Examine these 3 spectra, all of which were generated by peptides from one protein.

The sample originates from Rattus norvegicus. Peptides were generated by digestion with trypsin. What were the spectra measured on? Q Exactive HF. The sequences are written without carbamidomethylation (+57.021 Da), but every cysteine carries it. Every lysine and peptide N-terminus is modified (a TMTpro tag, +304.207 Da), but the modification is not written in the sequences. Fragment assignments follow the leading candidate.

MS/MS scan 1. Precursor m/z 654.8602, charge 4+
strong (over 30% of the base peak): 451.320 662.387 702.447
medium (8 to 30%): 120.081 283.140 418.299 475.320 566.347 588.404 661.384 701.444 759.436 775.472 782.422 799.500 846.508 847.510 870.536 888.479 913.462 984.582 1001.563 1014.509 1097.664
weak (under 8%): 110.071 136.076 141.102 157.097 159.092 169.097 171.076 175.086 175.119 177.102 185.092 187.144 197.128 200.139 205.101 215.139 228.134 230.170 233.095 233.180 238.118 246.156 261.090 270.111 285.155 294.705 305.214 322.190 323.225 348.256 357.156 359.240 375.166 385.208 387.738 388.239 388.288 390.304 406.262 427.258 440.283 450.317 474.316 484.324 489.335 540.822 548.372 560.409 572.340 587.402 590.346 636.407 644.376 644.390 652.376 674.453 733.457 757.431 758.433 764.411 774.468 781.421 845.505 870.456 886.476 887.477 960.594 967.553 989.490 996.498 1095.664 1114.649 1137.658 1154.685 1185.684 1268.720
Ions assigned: [(451.320, "y1 +K"), (566.347, "y2 +D"), (782.422, "y4 +ES"), (913.462, "y5 +M"), (1014.509, "y6 +T"), (418.299, "b1 +L"), (475.320, "b2 +G"), (588.404, "b3 +I"), (702.447, "b4 +N"), (799.500, "b5 +P"), (870.536, "b6 +A"), (984.582, "b7 +N"), (1097.664, "b8 +I"), (1154.685, "b9 +G"), (764.411, "y4-H2O"), (996.498, "y6-H2O"), (967.553, "b7-NH3"), (1137.658, "b9-NH3"), (390.304, "a1"), (560.409, "a3"), (674.453, "a4"), (141.102, "int. PA-CO"), (169.097, "int. PA"), (187.144, "int. TL-CO"), (197.128, "int. TL-H2O"), (200.139, "int. IN-CO"), (205.101, "int. TM-CO"), (215.139, "int. TL"), (228.134, "int. IN"), (233.095, "int. TM"), (261.090, "int. ME"), (283.140, "int. NPA"), (285.155, "int. GIN"), (120.081, "imm(F)"), (305.214, "tag ion")]
Peptide candidates: {"LGINPANIGFSTLTMESDK": 0.99}

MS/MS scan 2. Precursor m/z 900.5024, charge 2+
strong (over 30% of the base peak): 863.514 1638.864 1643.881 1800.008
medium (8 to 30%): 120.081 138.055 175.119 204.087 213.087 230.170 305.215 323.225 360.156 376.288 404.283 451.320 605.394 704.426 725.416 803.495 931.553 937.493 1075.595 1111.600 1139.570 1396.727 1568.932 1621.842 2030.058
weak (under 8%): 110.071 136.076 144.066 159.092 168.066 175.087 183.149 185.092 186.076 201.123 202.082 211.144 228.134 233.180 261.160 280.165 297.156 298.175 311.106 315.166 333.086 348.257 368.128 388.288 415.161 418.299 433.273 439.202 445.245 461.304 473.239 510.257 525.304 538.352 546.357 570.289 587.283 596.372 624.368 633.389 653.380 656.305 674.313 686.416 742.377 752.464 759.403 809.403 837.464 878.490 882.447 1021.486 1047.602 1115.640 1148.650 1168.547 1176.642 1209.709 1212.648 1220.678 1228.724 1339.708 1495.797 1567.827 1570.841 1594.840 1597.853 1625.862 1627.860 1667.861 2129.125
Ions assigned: [(175.119, "y1 +R"), (863.514, "y6"), (1075.595, "y8 +PD"), (1176.642, "y9 +T"), (1339.708, "y10 +Y"), (1396.727, "y11 +G"), (404.283, "b1 +V"), (461.304, "b2 +G"), (624.368, "b3 +Y"), (725.416, "b4 +T"), (937.493, "b6 +PD"), (1139.570, "b7 +W[Oxidation]"), (376.288, "a1"), (596.372, "a3"), (1800.008, "parent"), (415.161, "int. PDW[Oxidation]"), (120.081, "imm(F)"), (136.076, "imm(Y)"), (159.092, "imm(W)"), (305.215, "tag ion")]
Peptide candidates: {"VGYTPDW[Oxidation]IFLLR": 0.90}

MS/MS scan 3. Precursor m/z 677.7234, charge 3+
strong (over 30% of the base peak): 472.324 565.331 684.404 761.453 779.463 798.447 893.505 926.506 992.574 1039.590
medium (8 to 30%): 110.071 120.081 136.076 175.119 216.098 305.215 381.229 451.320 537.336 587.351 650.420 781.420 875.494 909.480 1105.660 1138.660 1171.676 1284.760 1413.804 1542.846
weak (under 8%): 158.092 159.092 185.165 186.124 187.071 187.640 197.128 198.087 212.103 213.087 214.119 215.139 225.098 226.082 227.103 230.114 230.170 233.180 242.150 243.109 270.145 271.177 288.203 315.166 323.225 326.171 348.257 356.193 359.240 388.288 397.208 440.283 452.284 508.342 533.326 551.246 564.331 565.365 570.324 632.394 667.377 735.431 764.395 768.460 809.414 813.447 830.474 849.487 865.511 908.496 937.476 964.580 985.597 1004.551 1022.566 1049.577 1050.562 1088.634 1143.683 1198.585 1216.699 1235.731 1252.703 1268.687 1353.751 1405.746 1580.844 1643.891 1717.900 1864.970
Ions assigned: [(175.119, "y1 +R"), (288.203, "y2 +L"), (359.240, "y3 +A"), (472.324, "y4 +L"), (587.351, "y5 +D"), (684.404, "y6 +P"), (798.447, "y7 +N"), (926.506, "y8 +Q"), (1039.590, "y9 +L"), (1138.660, "y10 +V"), (1252.703, "y11 +N"), (1353.751, "y12 +T"), (565.331, "b2 +PY"), (779.463, "b4 +IT"), (893.505, "b5 +N"), (992.574, "b6 +V"), (1105.660, "b7 +L"), (158.092, "y1-NH3"), (271.177, "y2-NH3"), (570.324, "y5-NH3"), (667.377, "y6-NH3"), (781.420, "y7-NH3"), (908.496, "y8-H2O"), (909.480, "y8-NH3"), (1022.566, "y9-NH3"), (761.453, "b4-H2O"), (875.494, "b5-H2O"), (1088.634, "b7-NH3"), (1216.699, "b8-NH3"), (537.336, "a2"), (650.420, "a3"), (865.511, "a5"), (964.580, "a6"), (186.124, "int. NV-CO"), (197.128, "int. IT-H2O"), (198.087, "int. TN-H2O"), (212.103, "int. NP"), (213.087, "int. PD"), (214.119, "int. NV"), (215.139, "int. IT"), (216.098, "int. TN"), (242.150, "int. LQ"), (243.109, "int. QN"), (315.166, "int. TNV"), (326.171, "int. PDL"), (356.193, "int. LQN"), (397.208, "int. PDLA"), (136.076, "imm(Y)"), (305.215, "tag ion")]
Peptide candidates: {"PYITNVLQNPDLALR": 0.99}

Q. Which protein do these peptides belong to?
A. Clathrin heavy chain 1 (Cltc, P11442).